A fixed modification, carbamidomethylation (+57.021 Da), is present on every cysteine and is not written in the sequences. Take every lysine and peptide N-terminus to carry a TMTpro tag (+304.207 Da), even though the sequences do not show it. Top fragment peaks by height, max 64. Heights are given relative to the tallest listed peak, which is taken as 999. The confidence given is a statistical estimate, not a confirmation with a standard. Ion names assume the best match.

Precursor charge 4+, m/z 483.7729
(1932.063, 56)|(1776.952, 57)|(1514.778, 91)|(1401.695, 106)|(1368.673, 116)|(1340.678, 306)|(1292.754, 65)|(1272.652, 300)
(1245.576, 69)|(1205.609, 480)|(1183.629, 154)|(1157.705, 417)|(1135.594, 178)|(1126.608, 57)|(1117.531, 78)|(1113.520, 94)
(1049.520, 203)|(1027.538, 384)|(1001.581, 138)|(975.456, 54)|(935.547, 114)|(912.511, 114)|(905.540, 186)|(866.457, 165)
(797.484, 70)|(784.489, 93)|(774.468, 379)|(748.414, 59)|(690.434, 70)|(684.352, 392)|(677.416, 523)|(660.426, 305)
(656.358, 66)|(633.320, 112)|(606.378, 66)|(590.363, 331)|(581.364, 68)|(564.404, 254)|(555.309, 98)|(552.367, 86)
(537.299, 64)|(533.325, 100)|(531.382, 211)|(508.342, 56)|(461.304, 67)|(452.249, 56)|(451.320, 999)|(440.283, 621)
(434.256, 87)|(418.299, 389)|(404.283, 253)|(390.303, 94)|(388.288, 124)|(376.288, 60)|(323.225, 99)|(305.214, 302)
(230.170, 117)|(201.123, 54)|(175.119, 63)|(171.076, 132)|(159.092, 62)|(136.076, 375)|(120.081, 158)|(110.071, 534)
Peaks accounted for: 451.32 = y1 | 564.40 = y2 | 784.49 = y4 | 1135.59 = y7 | 1272.65 = y8 | 1401.70 = y9 | 1514.78 = y10 | 418.30 = b1 | 531.38 = b2 | 660.43 = b3 | 797.48 = b4 | 912.51 = b5 | 1049.52 = b6 | 1205.61 = b8 | 1368.67 = b9 | 390.30 = a1 | 1340.68 = a9 | 1932.06 = parent | 110.07 = imm. H | 136.08 = imm. Y | 305.21 = whole tag
Call: ILEHDDVGYLK plus a sodium ion in place of a proton (+21.982 Da), site not determined (90%)
Source protein: Ganglioside-induced differentiation-associated protein 1-like 1 (Gdap1l1, B4F774); Position in protein: 228-238; Taxon: Rattus norvegicus; Precursor neutral mass: 1931.062 Da

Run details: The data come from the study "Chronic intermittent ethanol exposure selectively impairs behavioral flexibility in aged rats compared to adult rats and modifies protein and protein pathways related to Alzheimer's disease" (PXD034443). The sample was obtained from Rattus norvegicus. Sample conditions: material: hippocampus; time: young adult (8 weeks old at start); tmt mix: ethanol gavage and water gavage rats; fraction: 24. The digesting enzyme was trypsin. The peptides were measured on Q Exactive HF.